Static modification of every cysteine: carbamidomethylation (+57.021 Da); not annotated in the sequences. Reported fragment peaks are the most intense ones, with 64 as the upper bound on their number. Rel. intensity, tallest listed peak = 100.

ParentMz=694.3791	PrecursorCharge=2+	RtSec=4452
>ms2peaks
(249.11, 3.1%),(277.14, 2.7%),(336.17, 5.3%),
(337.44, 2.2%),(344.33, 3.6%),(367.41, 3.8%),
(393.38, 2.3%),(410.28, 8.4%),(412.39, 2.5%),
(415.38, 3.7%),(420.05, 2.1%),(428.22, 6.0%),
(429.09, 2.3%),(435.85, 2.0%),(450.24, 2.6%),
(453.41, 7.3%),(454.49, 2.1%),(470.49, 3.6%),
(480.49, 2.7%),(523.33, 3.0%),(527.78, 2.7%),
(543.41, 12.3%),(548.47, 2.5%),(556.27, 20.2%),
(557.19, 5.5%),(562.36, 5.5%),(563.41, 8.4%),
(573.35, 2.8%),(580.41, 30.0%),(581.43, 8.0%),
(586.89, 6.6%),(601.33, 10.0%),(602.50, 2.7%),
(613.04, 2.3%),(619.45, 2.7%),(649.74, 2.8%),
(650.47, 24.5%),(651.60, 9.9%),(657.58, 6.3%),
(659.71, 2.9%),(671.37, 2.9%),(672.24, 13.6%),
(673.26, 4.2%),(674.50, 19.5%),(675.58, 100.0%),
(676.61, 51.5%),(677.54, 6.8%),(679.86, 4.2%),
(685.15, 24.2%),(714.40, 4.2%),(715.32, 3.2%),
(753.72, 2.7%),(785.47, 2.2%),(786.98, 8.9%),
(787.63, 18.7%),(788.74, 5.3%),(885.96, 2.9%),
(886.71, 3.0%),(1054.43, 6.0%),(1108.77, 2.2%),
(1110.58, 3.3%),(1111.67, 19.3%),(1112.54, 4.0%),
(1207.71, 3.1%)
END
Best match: YLGPAVLMQAYR(+6)
Reliability: confident
Formula: C58[13C]6H100N16O16S | Theoretical neutral mass: 1386.7425 Da | Bond coverage: 7 of 11 | From protein: Succinate dehydrogenase [ubiquinone] iron-sulfur subunit, mitochondrial (Sdhb, Q9CQA3) | Protein positions: 208-219 | Organism: Mus musculus | Observed mass: 1386.744 Da
Annotation: 249.11 -> a2; 277.14 -> b2; 344.33 -> y2; 415.38 -> y3; 543.41 -> y4; 556.27 -> y10 2+; 573.35 -> a6; 601.33 -> b6; 602.50 -> b6 iso1; 613.04 -> y11 2+; 674.50 -> y5; 685.15 -> prec-H2O 2+; 714.40 -> b7; 787.63 -> y6; 788.74 -> y6 iso1; 1111.67 -> y10; 1112.54 -> y10 iso1

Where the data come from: Species: Mus musculus. Experimental condition: strain: TtT/GF; material: cultured cells; silac mix: vehicle (light) and SB431542 TGFβ receptor I inhibitor (heavy); fraction: fraction 17. Proteins were digested with trypsin. Instrument of acquisition: LTQ Orbitrap. Fragment masses are of low resolution, good to about 0.5 m/z.